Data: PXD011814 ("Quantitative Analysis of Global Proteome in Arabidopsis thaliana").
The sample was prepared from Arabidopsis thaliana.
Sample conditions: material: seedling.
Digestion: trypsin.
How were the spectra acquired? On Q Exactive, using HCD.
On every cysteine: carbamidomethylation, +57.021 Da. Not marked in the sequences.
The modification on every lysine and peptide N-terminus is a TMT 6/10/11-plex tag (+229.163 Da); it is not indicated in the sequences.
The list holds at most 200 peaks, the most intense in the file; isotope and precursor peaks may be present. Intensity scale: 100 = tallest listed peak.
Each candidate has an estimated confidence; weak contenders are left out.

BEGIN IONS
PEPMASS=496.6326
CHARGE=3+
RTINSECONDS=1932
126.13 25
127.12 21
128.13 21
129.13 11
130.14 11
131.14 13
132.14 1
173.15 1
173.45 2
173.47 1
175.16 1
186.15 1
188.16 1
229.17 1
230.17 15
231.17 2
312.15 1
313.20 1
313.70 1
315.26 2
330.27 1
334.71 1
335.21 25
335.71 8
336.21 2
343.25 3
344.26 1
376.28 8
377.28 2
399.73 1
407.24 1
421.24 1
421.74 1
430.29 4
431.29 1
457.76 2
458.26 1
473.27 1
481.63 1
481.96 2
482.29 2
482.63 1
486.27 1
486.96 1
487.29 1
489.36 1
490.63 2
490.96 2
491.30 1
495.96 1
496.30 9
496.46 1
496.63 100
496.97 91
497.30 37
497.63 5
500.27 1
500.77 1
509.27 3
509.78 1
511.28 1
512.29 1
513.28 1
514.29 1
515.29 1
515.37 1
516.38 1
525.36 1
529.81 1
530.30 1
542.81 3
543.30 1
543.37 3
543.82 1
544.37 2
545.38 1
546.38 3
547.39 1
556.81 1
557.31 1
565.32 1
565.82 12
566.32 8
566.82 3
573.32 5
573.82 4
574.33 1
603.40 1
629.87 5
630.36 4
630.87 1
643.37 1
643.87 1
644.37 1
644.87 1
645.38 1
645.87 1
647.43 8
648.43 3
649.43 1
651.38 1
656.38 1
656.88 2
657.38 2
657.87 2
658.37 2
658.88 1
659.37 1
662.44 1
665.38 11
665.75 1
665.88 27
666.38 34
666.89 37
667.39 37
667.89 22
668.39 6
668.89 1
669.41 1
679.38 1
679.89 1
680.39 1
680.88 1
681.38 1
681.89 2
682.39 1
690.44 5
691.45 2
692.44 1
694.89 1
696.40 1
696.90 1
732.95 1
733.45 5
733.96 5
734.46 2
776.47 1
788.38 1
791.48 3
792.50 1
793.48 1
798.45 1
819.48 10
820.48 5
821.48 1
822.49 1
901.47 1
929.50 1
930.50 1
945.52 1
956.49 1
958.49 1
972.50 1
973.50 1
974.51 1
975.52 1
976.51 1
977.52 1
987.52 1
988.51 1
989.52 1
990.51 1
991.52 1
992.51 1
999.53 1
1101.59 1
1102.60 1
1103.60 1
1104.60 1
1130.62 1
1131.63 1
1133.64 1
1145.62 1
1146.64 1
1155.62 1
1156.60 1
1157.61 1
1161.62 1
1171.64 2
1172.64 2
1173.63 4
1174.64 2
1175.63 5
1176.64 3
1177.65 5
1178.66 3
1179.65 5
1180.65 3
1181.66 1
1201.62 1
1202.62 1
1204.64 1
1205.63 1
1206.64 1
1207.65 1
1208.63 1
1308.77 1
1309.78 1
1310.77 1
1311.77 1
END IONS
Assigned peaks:
mz,ion
126.13,tag reporter
127.12,tag reporter
128.13,tag reporter
129.13,tag reporter
130.14,tag reporter
131.14,tag reporter
132.14,tag reporter isotope
230.17,cleaved tag
231.17,cleaved tag isotope
315.26,a1
343.25,b1
344.26,b1 isotope
376.28,y1
377.28,y1 isotope
399.73,y5++
430.29,b2
431.29,b2 isotope
473.27,y6++
489.36,y2
490.63,precursor-H2O+++
490.96,precursor-H2O+++ isotope
491.30,precursor-H2O+++ 2nd isotope
496.63,precursor+++
496.97,precursor+++ isotope
497.30,precursor+++ 2nd isotope
497.63,precursor+++ 3rd isotope
515.37,a3
516.38,a3 isotope
525.36,b3-H2O
529.81,y7++
543.37,b3
544.37,b3 isotope
545.38,b3 2nd isotope
546.38,y3
547.39,y3 isotope
573.32,y8++
573.82,y8++ isotope
574.33,y8++ 2nd isotope
647.43,y4
648.43,y4 isotope
649.43,y4 2nd isotope
662.44,a4
690.44,b4
691.45,b4 isotope
692.44,b4 2nd isotope
798.45,y5
945.52,y6
999.53,b7
Suggested sequence: LSIFETGIK and a sodium ion in place of a proton (+21.982 Da), position not fixed by the fragments
ID confidence: 40%
Lower-ranked matches: none of these - 60%